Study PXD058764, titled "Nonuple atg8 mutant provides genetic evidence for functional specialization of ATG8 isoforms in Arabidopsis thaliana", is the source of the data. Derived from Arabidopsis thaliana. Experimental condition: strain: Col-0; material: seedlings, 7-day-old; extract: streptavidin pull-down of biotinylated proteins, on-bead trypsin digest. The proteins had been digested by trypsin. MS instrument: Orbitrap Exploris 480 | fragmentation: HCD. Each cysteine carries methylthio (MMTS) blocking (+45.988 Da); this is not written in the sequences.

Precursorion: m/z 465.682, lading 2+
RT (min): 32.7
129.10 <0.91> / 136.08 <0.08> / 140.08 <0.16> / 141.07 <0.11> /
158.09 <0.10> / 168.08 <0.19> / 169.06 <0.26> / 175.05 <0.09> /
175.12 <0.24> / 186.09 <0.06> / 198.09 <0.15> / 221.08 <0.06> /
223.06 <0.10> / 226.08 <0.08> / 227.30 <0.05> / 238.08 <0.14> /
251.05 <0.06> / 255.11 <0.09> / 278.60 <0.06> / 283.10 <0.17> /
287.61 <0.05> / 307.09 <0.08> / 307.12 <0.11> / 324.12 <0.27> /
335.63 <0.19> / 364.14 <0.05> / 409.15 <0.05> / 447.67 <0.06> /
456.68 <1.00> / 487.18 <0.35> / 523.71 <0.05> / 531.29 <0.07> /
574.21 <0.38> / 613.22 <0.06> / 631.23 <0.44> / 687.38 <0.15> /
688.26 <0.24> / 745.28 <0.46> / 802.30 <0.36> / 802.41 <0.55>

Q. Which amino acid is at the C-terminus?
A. R, arginine.

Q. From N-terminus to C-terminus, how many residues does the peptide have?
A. It has 9 residues.

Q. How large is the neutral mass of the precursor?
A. By the relation M = (m/z − 1.00728) × 2, M is 929.349 Da.

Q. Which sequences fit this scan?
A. QGGGGSYCR (high, 99%)

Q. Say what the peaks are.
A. imm. Y = 136.08; a2 = 158.09; b2-H2O = 168.08; b2-NH3 = 169.06; y1 = 175.12; b2 = 186.09; b3-NH3 = 226.08; y4-H2O^2 = 278.60; b4-NH3 = 283.10; y4^2 = 287.61; y2-NH3 = 307.09; y5-H2O^2 = 307.12; y2 = 324.12; y6-H2O^2 = 335.63; y7-H2O^2 = 364.14; precursor-H2O^2 = 456.68; y3 = 487.18; y4 = 574.21; y5-H2O = 613.22; y5 = 631.23; y6 = 688.26; y7 = 745.28; y8 = 802.30